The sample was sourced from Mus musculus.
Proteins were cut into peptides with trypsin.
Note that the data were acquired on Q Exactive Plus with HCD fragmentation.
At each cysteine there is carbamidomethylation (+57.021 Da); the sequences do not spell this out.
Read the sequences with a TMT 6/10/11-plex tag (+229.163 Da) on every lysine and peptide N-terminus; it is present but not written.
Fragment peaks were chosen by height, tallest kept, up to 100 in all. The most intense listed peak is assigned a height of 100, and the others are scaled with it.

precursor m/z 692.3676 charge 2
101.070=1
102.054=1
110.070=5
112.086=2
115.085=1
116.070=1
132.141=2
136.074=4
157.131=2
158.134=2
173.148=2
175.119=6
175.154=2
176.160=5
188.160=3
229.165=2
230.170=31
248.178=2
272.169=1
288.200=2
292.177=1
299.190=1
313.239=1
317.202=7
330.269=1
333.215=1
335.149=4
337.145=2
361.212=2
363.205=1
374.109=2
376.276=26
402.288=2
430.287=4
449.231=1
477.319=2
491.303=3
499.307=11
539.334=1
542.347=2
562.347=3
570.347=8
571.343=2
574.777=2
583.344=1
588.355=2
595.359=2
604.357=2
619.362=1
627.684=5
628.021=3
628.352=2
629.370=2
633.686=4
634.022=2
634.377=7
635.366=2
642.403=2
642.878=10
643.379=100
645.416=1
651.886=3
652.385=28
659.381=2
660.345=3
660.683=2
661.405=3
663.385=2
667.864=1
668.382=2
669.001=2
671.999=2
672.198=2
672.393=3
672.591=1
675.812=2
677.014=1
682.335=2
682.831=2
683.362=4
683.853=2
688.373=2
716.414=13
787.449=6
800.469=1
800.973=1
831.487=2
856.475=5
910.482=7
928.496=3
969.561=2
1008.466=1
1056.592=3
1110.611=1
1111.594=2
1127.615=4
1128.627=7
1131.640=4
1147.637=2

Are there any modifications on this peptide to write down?
Yes, it bears phosphorylation on S3.

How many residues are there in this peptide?
8 amino acid residues.

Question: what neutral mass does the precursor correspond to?
The m/z less the proton mass (1.00728), all multiplied by 2, is 1382.721 Da.

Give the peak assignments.
101.070 imm. Q
230.170 whole tag
317.202 b1
376.276 y1
402.288 a2
430.287 b2
491.303 y2
499.307 b3-98
570.347 b4-98
619.362 y3
643.379 precursor-98^2
683.362 precursor-18^2
683.853 precursor-17^2
716.414 y4
787.449 y5
856.475 y6-98
910.482 b7-98
969.561 y7-98
1008.466 b7

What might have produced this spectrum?
SLS[Phospho]APQDK, 99%

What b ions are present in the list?
b1, b2 and b7.

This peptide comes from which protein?
Receptor-interacting serine/threonine-protein kinase 2 (Ripk2, P58801), residues 362 to 369.

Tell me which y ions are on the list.
y1, y2, y3, y4 and y5.